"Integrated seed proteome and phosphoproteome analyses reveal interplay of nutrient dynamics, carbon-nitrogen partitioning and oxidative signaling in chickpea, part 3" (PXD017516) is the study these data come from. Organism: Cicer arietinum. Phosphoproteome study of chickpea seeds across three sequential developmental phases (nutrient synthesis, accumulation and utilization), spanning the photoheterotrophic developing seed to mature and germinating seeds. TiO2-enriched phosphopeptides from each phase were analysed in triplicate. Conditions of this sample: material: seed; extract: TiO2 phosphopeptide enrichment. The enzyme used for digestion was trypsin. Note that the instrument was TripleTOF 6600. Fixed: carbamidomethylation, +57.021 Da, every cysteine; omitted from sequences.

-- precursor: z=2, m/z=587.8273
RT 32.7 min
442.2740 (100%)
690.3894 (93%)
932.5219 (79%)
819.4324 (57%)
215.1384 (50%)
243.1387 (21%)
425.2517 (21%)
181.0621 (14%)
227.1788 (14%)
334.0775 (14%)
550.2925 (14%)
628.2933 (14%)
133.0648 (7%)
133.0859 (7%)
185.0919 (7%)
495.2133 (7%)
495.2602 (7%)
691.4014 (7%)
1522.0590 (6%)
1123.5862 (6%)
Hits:
#1 ELLETFGPLR [highly likely]
Mods: none | Precursor mass error: +0.6 ppm | Backbone bonds with an ion: 4 of 9 | Source protein: Splicing factor U2af large subunit A-like isoform X5 (LOC101504528, A0A1S3EBY3) | Residues: 440-449 | Taxon: Cicer arietinum
Interpreted peaks: 442.2740 is y4; 690.3894 is y6; 819.4324 is y7; 932.5219 is y8; 243.1387 is b2; 425.2517 is y4-NH3; 215.1384 is a2